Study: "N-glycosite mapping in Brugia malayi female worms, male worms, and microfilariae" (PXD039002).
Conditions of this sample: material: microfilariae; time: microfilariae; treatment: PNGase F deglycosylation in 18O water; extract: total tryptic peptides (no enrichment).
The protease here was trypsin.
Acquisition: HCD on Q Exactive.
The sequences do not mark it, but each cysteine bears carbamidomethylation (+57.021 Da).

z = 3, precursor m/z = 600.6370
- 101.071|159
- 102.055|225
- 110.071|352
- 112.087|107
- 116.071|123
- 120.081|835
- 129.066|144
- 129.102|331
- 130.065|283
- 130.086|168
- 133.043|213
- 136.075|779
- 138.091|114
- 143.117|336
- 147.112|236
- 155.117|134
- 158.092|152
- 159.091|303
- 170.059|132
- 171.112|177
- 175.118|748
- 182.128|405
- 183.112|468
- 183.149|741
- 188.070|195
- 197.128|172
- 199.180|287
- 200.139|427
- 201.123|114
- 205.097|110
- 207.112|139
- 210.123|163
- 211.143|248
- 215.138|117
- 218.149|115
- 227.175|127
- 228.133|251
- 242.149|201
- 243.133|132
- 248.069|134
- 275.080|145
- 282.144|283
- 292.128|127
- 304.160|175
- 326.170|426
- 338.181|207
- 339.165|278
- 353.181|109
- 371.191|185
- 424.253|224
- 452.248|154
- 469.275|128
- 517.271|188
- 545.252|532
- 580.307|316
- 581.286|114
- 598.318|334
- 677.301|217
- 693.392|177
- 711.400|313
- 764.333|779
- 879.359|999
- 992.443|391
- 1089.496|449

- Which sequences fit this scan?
  1. QVAGIELPLDSCNVER | 99%

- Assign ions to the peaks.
  101.071: a_1
102.055: imm(E)
112.087: imm(R-NH3)
129.066: AG internal
133.043: imm(C(cam))
143.117: VA-CO internal
158.092: y_1-NH3
171.112: VA internal
175.118: y_1
183.149: LP-CO internal
200.139: a_2
210.123: b_2-H2O
211.143: LP internal
215.138: IE-CO internal
228.133: b_2
242.149: AGI internal
243.133: IE internal
248.069: SC internal
275.080: CN internal
282.144: b_3-NH3
304.160: y_2
326.170: PLD internal
338.181: b_4-H2O
339.165: b_4-NH3
371.191: AGIE internal
452.248: b_5-NH3
469.275: b_5
517.271: y_4
545.252: y_9++
580.307: b_6-H2O
581.286: b_6-NH3
598.318: b_6
677.301: y_5
693.392: b_7-H2O
711.400: b_7
764.333: y_6
879.359: y_7
992.443: y_8
1089.496: y_9

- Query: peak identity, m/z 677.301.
  What appears at m/z 677.301 is y_5, namely the last 5 residues (CNVER), charge 1+.